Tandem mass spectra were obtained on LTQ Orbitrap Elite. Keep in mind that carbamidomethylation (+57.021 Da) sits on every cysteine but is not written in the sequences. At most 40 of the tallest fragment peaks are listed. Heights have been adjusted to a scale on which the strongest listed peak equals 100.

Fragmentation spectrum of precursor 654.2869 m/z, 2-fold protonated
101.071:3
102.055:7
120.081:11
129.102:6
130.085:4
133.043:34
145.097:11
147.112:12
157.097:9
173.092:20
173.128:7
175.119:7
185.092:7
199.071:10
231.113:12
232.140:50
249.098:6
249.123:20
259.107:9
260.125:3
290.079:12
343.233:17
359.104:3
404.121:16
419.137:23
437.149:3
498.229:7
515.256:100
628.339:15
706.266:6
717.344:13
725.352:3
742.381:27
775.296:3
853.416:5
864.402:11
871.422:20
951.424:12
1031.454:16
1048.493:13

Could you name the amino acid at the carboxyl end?
It is arginine (R).

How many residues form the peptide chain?
11 residues long.

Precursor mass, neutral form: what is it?
With 1.00728 as the proton mass, (m/z − 1.00728) × 2 = 1306.559 Da.

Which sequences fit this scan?
EFCENLPADGR
Posterior probability: 0.99

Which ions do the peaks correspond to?
515.256 y5; 232.140 y2; 133.043 immonium C(cam); 742.381 y7; 419.137 b3-H2O; 249.123 a2; 871.422 y8; 1031.454 y9; 404.121 int. CEN; 628.339 y6; 290.079 int. CE; 120.081 immonium F; 259.107 b2-H2O; 175.119 y1; 102.055 a1; 498.229 y5-NH3; 853.416 y8-H2O; 725.352 y7-NH3; 437.149 b3